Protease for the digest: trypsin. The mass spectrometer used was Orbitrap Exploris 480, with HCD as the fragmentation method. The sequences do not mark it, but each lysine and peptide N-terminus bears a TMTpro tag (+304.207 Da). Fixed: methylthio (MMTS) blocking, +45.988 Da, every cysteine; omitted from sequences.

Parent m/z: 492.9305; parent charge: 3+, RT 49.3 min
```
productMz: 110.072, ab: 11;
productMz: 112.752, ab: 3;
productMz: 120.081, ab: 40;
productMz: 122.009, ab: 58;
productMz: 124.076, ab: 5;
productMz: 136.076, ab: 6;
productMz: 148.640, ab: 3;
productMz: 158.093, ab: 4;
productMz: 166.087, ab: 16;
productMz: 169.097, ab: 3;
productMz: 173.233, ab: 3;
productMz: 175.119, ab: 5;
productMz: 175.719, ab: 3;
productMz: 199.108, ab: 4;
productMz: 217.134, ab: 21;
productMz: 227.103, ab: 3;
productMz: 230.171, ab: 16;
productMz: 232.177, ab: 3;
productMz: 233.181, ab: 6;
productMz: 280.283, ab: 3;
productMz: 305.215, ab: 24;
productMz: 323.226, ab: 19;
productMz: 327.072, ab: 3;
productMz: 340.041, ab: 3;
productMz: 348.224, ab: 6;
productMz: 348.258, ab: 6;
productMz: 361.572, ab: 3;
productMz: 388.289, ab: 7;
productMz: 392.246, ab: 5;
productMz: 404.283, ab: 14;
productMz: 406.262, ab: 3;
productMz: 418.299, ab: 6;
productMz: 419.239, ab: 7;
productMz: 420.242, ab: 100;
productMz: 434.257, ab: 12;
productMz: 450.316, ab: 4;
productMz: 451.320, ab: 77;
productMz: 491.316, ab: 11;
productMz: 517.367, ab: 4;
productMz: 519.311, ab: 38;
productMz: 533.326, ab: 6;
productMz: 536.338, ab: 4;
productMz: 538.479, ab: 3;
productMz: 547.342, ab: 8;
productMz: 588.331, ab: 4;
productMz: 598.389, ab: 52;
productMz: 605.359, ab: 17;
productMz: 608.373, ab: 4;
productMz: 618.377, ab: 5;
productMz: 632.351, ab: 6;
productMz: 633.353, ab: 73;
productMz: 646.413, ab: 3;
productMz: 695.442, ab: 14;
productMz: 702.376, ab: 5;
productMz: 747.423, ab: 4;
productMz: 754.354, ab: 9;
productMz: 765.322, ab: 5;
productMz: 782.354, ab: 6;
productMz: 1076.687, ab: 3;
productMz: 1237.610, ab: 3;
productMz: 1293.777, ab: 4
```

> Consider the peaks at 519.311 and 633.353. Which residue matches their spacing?
The gap amounts to 114.042; the matching residue is asparagine (N) at residue mass 114.043.

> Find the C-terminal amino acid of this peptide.
K = lysine.

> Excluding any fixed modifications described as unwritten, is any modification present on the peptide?
None to report.

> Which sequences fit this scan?
DVNCPFK
Posterior probability: 0.99

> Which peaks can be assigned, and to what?
120.081 F immonium; 305.215 tag ion; 348.224 y3(2+); 392.246 a1; 420.242 b1; 451.320 y1; 491.316 a2; 519.311 b2; 598.389 y2; 605.359 a3; 633.353 b3; 695.442 y3; 754.354 a4; 765.322 b4-17; 782.354 b4

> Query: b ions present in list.
b1, b2, b3 and b4.

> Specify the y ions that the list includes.
y1, y2 and y3.

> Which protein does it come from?
RNA transcription, translation and transport factor protein (RTRAF, Q9Y224), residues 66 to 72.